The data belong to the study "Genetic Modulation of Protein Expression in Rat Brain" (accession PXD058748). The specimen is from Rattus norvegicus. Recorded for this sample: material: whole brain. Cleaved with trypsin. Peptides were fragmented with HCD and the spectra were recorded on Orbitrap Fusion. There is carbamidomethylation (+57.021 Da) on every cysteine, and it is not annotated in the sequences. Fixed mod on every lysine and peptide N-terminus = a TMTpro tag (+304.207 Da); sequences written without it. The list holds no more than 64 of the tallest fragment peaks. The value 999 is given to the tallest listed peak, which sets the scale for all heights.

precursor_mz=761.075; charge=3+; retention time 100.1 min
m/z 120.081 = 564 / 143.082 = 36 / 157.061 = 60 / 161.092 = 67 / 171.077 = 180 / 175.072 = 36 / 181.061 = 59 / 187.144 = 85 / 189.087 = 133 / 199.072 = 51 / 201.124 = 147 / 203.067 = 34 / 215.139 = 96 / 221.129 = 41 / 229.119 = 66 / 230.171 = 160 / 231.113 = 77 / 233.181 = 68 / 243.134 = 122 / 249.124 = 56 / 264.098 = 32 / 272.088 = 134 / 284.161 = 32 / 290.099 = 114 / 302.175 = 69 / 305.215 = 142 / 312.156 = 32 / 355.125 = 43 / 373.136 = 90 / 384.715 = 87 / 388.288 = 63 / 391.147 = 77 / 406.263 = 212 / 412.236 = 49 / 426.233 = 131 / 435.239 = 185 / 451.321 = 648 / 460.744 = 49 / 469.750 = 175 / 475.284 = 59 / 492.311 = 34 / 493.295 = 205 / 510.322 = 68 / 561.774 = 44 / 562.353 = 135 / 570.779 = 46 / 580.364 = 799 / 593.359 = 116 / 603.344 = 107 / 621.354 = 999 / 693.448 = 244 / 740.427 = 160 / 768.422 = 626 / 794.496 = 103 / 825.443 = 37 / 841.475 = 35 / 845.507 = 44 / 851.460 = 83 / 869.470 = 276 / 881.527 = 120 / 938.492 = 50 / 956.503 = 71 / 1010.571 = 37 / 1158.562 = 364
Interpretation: TSQFTSSDLESTLEK
Match probability: 0.99
Modifications: only the fixed ones
Elemental formula: C86[13C]14H163N19[15N]4O36
Intensity explained: 81%
Bonds covered: 13 of 14
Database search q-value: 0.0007
Protein match: Leucine-rich PPR motif-containing protein, mitochondrial (Lrpprc, Q5SGE0)
Residues: 655-669
Measured neutral mass: 2280.203 Da
Interpreted peaks:
120.081 imm F
157.061 int(SS-H2O)
161.092 int(TS-CO)
171.077 int(TS-H2O)
175.072 int(SS)
187.144 int(TL-CO)
189.087 int(TS)
201.124 int(DL-CO)
203.067 int(SD)
215.139 int(TL)
221.129 int(FT-CO)
229.119 int(DL)
231.113 int(FT-H2O)
243.134 int(LE)
249.124 int(FT)
272.088 int(SSD-H2O)
290.099 int(SSD)
305.215 tag ion
391.147 int(TSSD)
406.263 b1
451.321 y1
475.284 b2-H2O
493.295 b2
562.353 y2-H2O
580.364 y2
593.359 a3
603.344 b3-H2O
621.354 b3
693.448 y3
740.427 a4
768.422 b4
794.496 y4
841.475 a5
851.460 b5-H2O
869.470 b5
881.527 y5
956.503 b6
1010.571 y6
1158.562 b8